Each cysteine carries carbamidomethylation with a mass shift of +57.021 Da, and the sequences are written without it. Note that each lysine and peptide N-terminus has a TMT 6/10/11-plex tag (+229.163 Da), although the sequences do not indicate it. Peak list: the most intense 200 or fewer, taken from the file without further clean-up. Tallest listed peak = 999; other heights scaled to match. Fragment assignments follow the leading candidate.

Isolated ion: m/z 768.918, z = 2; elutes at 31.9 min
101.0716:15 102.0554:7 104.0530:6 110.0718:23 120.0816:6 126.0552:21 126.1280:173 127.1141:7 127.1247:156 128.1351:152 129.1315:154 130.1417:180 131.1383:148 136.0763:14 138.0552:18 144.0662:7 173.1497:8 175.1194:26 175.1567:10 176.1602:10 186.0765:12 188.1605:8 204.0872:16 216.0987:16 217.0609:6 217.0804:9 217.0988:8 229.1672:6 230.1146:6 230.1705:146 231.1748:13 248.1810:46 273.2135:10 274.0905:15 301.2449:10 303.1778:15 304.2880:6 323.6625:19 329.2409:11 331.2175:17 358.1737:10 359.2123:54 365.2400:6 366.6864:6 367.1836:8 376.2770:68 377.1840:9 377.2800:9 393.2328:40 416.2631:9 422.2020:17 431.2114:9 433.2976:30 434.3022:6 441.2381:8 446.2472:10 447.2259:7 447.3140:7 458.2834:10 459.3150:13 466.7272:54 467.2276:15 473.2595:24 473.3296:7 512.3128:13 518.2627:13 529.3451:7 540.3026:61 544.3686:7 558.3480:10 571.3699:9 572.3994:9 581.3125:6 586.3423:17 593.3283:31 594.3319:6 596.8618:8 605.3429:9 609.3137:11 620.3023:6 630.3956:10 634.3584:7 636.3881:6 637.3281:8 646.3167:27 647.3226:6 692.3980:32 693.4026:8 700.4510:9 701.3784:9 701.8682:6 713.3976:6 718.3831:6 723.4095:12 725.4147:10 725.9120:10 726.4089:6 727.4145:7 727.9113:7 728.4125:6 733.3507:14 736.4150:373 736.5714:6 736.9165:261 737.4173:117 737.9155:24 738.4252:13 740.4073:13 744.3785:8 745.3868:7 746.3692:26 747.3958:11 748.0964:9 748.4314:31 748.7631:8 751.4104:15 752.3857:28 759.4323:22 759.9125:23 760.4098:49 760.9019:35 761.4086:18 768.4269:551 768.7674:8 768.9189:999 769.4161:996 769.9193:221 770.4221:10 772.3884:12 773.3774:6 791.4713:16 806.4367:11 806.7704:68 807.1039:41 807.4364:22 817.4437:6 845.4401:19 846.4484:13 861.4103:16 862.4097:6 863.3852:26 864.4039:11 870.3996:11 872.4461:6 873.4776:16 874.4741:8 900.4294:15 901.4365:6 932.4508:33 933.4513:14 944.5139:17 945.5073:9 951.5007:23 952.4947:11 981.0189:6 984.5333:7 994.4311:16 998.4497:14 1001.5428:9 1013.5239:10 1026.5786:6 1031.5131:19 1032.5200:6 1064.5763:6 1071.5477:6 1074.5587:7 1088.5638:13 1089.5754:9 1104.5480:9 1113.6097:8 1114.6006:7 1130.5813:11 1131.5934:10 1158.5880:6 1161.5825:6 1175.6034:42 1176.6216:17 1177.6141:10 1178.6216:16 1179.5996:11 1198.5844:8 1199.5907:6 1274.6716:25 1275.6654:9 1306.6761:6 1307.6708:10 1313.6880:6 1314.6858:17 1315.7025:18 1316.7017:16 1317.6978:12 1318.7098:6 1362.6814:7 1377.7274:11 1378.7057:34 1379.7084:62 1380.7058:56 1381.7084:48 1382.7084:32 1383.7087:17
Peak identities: y1 at 376.2770, y2 at 433.2976, y3 at 593.3283, y4 at 692.3980, y5 at 791.4713, y6 at 951.5007, y7 at 1064.5763, y8 at 1178.6216, b1 at 359.2123, b2 at 473.2595, b3 at 586.3423, b4 at 746.3692, b5 at 845.4401, b6 at 944.5139, b7 at 1104.5480, b8 at 1161.5825, y2-NH3 at 416.2631, y8-NH3^2 at 581.3125, a1 at 331.2175, a3 at 558.3480, a5 at 817.4437, parent-H2O^2 at 759.9125, parent-NH3^2 at 760.4098, parent^2 at 768.9189, E immonium at 102.0554, intact tag at 230.1705, reporter at 126.1280, reporter at 127.1247, reporter at 128.1351, reporter at 129.1315, reporter at 130.1417, reporter at 131.1383, intact tag+i at 231.1748, y1+i at 377.2800, y2+i at 434.3022, y3+i at 594.3319, y4+i at 693.4026, parent^2+i at 769.4161, parent^2+2i at 769.9193, parent^2+3i at 770.4221, b5+i at 846.4484
Possible peptides: {"ENLCVVCGK": "99%"}
Elemental formula: C59[13C]8H115N15[15N]2O19S2; Theoretical neutral mass: 1535.8206 Da; Backbone bonds with an ion: 8 of 8; Protein match: Exonuclease 3'-5' domain-containing protein 2 (Exd2, B2GUW4); Protein positions: 444-452; Protein's organism: Rattus norvegicus
Likely interfering peptide: ESYYQLM(+15.99)K/2 at m/z 768.42, with b2 at 446.2472, b3 at 609.3137, b5 at 900.4294, b6 at 1013.5239, y7 at 1177.6141

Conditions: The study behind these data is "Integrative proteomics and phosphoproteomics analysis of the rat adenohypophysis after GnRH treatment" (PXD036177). The sample was taken from Rattus norvegicus. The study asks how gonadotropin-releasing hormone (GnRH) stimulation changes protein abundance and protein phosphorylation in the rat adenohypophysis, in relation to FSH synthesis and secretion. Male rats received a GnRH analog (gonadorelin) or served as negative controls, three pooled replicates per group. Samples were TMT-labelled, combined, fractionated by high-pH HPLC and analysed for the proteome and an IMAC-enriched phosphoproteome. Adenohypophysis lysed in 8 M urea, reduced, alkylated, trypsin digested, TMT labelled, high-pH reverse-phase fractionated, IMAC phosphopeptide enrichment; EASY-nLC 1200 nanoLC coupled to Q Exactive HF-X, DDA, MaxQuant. Conditions of this sample: material: adenohypophysis; multiplexed conditions: negative control and GnRH (gonadorelin) treated. The enzyme used for digestion was trypsin. Fragmentation = HCD.